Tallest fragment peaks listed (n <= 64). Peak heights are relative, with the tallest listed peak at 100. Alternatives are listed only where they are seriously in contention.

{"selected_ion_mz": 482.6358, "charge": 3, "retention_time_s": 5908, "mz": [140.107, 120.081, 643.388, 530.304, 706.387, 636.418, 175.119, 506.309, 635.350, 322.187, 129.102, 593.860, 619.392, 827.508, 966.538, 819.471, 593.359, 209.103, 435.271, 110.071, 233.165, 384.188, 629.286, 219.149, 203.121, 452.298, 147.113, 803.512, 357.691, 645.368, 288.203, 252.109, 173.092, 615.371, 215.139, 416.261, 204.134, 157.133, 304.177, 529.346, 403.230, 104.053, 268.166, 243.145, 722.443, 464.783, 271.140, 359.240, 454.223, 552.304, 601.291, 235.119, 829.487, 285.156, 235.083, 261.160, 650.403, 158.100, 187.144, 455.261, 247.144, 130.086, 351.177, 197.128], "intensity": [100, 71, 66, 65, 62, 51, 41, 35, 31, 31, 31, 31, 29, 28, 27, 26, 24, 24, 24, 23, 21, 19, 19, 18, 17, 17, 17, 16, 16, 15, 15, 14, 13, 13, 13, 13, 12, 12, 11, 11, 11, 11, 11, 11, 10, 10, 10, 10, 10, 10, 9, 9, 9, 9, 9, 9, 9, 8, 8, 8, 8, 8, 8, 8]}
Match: HALIK[Propionyl]K[Propionyl]LNQLR
How sure: probable
Theoretical neutral mass: 1444.8878 Da
Cleavages seen: 9 of 10
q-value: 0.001
From protein: Heat shock protein 75 kDa, mitochondrial (TRAP1, Q12931)
Protein's organism: Homo sapiens
Precursor neutral mass: 1444.886 Da
Interpreted peaks: 110.07 is immonium H | 175.12 is y1 | 209.10 is b2 | 288.20 is y2 | 304.18 is b3-H2O | 322.19 is b3 | 416.26 is y3 | 435.27 is b4 | 530.30 is y4 | 619.39 is b5 | 643.39 is y5 | 803.51 is b6 | 827.51 is y6

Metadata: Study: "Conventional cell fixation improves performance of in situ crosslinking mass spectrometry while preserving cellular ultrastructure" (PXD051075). Species in the dataset: Escherichia coli and Homo sapiens. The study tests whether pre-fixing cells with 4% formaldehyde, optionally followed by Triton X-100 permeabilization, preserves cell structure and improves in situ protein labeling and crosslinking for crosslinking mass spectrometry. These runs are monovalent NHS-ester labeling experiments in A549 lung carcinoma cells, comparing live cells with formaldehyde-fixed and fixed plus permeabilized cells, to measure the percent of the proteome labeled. Sample conditions: strain: A549; material: cells; treatment: 4% formaldehyde fixation; dose: 1 mM labeling reagent; time: 30 min labeling; medium: Ham's F-12K with 10% FBS. Digestion enzyme: trypsin. Spectra were acquired by HCD fragmentation; the instrument was Orbitrap Eclipse.